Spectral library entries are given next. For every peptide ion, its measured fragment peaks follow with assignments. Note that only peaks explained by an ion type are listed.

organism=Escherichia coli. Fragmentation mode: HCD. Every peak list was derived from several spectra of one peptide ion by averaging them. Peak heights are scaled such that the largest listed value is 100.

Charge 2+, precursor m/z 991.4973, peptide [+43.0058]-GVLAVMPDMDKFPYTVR
(120.081, 4) "immonium F"
(136.076, 3) "immonium Y"
(172.108, 3) "a2"
(175.119, 6) "y1"
(185.128, 3) "internal LA"
(200.103, 28) "b2"
(213.087, 3) "internal PD"
(284.197, 5) "internal VLA"
(285.192, 6) "a3"
(313.187, 64) "b3"
(384.224, 100) "b4"
(459.154, 3) "internal PDMD"
(483.293, 25) "b5"
(587.249, 3) "internal PDMDK"
(635.351, 14) "y5"
(684.835, 17) "y11++"
(750.354, 10) "y12++"
(782.420, 8) "y6"
(835.408, 3) "y14++"
(910.514, 19) "y7"
(1025.541, 4) "y8"
(1156.582, 11) "y9"
(1271.609, 5) "y10"
(1351.639, 2) "y11-NH3"
(1499.701, 29) "y12"
(1598.773, 12) "y13"
(1669.806, 7) "y14"
Confidence: 0.99

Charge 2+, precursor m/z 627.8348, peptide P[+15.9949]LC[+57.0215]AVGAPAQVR
(101.071, 5) "immonium Q"
(133.043, 19) "immonium C(cam)"
(143.118, 16) "internal AV-CO"
(158.092, 7) "y1-NH3"
(171.113, 12) "internal AV"
(175.119, 41) "y1"
(199.144, 100) "a2"
(204.080, 16) "internal C[+57.0215]A-CO"
(227.139, 37) "b2"
(232.075, 22) "internal C[+57.0215]A"
(331.144, 8) "internal C[+57.0215]AV"
(387.169, 22) "b3"
(458.207, 9) "b4"
(553.310, 17) "y5-NH3"
(570.336, 32) "y5"
(641.373, 11) "y6"
(698.394, 79) "y7"
(797.462, 38) "y8"
(868.500, 39) "y9"
(1028.530, 62) "y10"
Confidence: 0.99

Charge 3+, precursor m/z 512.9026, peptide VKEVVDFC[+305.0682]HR
(110.072, 81) "immonium H"
(120.081, 68) "immonium F"
(175.119, 100) "y1"
(228.171, 51) "b2"
(312.179, 52) "y2"
(357.213, 50) "b3"
(400.223, 33) "b7-H2O++"
(581.742, 71) "y7-H2O++"
(590.747, 83) "y7++"
(646.268, 44) "y8-H2O++"
(719.313, 44) "y9++"
(867.323, 33) "y4"
(982.351, 65) "y5"
(1081.419, 51) "y6"
Confidence: 0.99